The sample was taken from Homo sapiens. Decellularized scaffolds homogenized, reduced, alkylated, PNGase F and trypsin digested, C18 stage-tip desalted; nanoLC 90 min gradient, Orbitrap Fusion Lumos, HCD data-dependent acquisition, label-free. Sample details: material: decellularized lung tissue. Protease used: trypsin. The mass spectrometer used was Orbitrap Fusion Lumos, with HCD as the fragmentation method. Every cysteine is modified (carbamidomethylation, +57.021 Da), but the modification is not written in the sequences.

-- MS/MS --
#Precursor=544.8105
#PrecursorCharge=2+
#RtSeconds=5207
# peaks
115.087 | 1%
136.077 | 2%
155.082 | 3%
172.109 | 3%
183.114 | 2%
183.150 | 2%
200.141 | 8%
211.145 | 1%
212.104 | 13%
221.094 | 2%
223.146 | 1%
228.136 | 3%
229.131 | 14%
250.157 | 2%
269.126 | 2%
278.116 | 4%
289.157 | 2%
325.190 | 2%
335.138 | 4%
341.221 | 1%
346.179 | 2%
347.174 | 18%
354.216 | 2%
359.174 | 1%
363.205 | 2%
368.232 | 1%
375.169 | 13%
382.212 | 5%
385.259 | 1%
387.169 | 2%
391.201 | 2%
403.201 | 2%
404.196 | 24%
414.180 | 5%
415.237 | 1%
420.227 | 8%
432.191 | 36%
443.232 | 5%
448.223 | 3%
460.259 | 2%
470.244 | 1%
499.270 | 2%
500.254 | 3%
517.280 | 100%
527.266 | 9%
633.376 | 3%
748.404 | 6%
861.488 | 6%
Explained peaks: 385.259 y(3); 633.376 y(5); 748.404 y(6); 861.488 y(7); 228.136 b(2); 341.221 b(3); 368.232 y(3)-NH3; 200.141 a(2)
Rank 1: NLIDTFPLR, tentative, 60%
Neutral mass: 1087.606 Da